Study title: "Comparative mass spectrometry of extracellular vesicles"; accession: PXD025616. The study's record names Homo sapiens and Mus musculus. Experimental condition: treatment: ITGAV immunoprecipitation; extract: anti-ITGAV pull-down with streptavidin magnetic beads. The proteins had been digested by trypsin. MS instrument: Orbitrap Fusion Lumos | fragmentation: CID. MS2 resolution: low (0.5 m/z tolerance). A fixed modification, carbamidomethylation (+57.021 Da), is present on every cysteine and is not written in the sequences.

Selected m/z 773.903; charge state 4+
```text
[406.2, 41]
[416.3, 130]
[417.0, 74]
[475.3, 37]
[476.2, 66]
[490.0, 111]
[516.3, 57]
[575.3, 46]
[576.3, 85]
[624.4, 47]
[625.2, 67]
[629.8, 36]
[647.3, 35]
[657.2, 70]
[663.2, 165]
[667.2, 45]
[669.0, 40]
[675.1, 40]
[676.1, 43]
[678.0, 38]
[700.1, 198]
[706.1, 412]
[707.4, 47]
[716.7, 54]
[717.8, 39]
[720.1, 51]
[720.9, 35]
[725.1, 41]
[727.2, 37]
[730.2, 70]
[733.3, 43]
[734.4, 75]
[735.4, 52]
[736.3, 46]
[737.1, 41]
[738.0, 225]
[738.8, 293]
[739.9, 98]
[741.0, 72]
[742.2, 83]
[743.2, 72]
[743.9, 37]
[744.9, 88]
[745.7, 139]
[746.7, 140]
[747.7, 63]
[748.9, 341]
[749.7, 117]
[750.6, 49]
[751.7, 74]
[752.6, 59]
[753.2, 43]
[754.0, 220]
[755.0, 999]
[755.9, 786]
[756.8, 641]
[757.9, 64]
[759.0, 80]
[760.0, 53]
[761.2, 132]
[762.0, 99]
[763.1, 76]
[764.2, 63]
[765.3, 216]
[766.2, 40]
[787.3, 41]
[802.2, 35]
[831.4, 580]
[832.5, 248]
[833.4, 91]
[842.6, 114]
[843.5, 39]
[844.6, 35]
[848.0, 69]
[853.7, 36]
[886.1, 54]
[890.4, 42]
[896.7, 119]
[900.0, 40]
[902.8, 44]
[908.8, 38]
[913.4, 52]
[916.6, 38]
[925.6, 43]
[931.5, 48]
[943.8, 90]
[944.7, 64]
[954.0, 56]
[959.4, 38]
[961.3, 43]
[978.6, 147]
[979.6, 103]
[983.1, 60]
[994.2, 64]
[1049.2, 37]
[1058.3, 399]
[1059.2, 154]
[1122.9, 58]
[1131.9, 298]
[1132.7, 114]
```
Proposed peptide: LTTTRKTPQGPPEIYSDTQFPSLQSTAK, probability 99%
Formula: C136H218N36O46; Calculated mass: 3091.5826 Da; Explained intensity: 36%; Bond coverage: 9 of 27; Residues the ladder does not order: L1-I14, S16-D17, L23-Q24, S25-K28
Peak annotations: 406.2 is y(4); 416.3 is y(8)++; 490.0 is y(9)++; 647.3 is y(6); 663.2 is b(18)+++; 706.1 is b(19)+++; 734.4 is y(7); 755.0 is b(20)+++; 761.2 is b(14)++; 831.4 is y(8); 832.5 is y(8) isotope; 842.6 is b(15)++; 896.7 is b(24)+++; 943.8 is b(17)++; 978.6 is y(9); 979.6 is y(9) isotope; 1058.3 is b(19)++; 1131.9 is b(20)++